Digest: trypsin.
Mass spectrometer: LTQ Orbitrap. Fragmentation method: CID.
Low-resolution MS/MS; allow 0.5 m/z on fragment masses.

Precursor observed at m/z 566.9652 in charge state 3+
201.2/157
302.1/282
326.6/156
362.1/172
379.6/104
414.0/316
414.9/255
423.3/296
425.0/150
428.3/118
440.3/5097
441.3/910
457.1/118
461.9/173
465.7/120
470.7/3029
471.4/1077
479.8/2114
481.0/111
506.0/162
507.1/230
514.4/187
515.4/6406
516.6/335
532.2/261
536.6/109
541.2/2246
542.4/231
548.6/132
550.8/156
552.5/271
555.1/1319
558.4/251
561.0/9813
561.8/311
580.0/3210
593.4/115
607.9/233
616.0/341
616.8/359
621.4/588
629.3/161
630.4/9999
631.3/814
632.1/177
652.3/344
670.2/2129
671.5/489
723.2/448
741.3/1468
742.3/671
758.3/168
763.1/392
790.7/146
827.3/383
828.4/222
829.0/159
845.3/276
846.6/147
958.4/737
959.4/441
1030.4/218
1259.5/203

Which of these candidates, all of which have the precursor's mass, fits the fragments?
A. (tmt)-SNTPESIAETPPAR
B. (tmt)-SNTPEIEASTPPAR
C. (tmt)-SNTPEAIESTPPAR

Option A, (tmt)-SNTPESIAETPPAR. Matches (b and y ions) = 11 for A, 9 for B and 9 for C.

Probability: 0.99
Explained peaks: 630.4 -> b10++, 561.0 -> prec-H2O+++, 515.4 -> b8++, 440.3 -> y4, 580.0 -> b9++, 470.7 -> b7-H2O++, 541.2 -> y5, 670.2 -> y6, 479.8 -> b7++, 741.3 -> y7, 471.4 -> y9++, 441.3 -> y4 13C, 958.4 -> b7, 742.3 -> y7 13C, 621.4 -> b10-H2O++, 959.4 -> b7 13C, 763.1 -> b13++, 827.3 -> b6-H2O, 652.3 -> y6-H2O, 845.3 -> b6, 532.2 -> b3, 542.4 -> y5 13C, 1259.5 -> b10, 758.3 -> b5, 629.3 -> b4